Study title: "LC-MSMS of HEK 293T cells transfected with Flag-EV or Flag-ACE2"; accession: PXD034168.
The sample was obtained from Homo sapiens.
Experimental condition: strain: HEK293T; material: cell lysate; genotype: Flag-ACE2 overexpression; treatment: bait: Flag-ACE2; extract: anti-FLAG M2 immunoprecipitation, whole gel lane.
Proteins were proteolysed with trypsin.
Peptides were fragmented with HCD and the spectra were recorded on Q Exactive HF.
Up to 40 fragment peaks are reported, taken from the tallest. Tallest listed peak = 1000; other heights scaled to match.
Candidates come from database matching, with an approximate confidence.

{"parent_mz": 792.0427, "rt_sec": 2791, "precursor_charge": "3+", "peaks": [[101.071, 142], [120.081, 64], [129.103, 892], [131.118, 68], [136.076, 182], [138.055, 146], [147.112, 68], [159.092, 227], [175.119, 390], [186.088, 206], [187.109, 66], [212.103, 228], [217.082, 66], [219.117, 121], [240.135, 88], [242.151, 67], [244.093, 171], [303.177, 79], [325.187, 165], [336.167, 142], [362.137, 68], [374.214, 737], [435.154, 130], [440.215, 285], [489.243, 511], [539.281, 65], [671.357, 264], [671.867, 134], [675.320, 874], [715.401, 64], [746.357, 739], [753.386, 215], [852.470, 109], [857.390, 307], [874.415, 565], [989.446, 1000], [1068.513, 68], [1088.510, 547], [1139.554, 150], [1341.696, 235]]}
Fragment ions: 175.119: y1, 303.177: y2, 374.214: y3, 489.243: y4, 675.320: y5, 746.357: y6, 874.415: y7, 989.446: y8, 1088.510: y9, 186.088: b2, 753.386: b7, 1139.554: b11, 857.390: y7-NH3, 212.103: int(PN), 217.082: int(TD), 244.093: int(DQ), 325.187: int(PNI), 362.137: int(M[Oxidation]VD), 435.154: int(TDAM[Oxidation]), 440.215: int(PNID), 539.281: int(PNIDV), 101.071: imm. Q, 159.092: imm. W
Proposed sequence: GQKPNIDVTDAM[Oxidation]VDQAWDAQR
Conf.: 99%
Chemical formula: C99H156N30O36S | Matched intensity: 74% | Backbone bonds with an ion: 12 of 20 | From protein: Angiotensin-converting enzyme 2 (ACE2, Q9BYF1) | Order not fixed by the main ion series: G1-Q2, K3-D7, V8-A11